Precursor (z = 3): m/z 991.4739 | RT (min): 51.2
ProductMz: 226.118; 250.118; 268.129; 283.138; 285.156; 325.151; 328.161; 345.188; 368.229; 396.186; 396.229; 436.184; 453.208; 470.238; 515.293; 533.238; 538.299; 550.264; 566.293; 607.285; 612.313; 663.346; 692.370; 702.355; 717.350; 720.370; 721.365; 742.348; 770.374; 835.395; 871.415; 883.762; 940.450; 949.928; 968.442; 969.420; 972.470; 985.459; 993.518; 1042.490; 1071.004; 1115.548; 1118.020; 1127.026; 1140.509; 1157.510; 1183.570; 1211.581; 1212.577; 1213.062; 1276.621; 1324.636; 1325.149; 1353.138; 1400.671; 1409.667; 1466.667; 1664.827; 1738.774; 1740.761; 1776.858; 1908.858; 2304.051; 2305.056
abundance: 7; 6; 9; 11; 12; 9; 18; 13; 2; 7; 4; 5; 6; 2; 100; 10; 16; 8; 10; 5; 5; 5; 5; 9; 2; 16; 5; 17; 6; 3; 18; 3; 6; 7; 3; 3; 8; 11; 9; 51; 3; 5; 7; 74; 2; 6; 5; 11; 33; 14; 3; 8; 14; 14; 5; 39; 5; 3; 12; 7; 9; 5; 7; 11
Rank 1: GPP[+15.9949]GPQGLP[+15.9949]GLAGTAGEP[+15.9949]GRDGNPGSDGLP[+15.9949]GR 75%
Precursor neutral mass: 2971.400 Da
Labelled peaks: 345.19 y3+ +P[+15.9949]GR, 515.29 y5+ +GL, 717.35 y7+ +SD, 871.42 y9+ +PG, 985.46 y10+ +N, 1042.49 y11+ +G, 1157.51 y12+ +D, 742.35 y15++ +P[+15.9949]GR, 835.40 y17++ +GE, 1740.76 y18+ +A, 949.93 y20++ +GT, 1127.03 y24++, 1183.57 y25++ +L, 1324.64 y28++ +PQG, 1353.14 y29++ +G, 1409.67 y30++ +P[+15.9949], 972.47 y31+++ +P, 268.13 b3+ +GPP[+15.9949], 325.15 b4+ +G, 550.26 b6+ +PQ, 607.29 b7+ +G, 720.37 b8+ +L, 328.16 y3-NH3+, 612.31 y6-H2O+, 968.44 y10-NH3+, 1140.51 y12-NH3+, 1466.67 y15-NH3+, 1118.02 y24-H2O++, 1400.67 y30-H2O++, 250.12 b3-H2O+, 533.24 b6-NH3+, 702.36 b8-H2O+, 692.37 a8+, 226.12 internal PQ, 283.14 internal GPQ, 396.19 internal P[+15.9949]GPQ, 453.21 internal P[+15.9949]GPQG, 566.29 internal P[+15.9949]GPQGL, 1325.15 y28++ isotope

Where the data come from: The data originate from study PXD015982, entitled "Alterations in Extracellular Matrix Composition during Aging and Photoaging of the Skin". Organism: Homo sapiens. Cryo-milled skin was extracted step-wise into a cellular fraction (NaCl/CHAPS), a soluble ECM fraction (chaotrope) and an insoluble ECM fraction (CNBr digest). Each fraction was digested by FASP with trypsin and analysed by nanoLC C18 120-min gradient on an LTQ Orbitrap Velos with top-20 CID. Sample details: material: skin, forearm (sun-exposed); extract: insoluble ECM fraction (CNBr digest). For digestion, trypsin was used. Note that the instrument was LTQ Orbitrap Velos.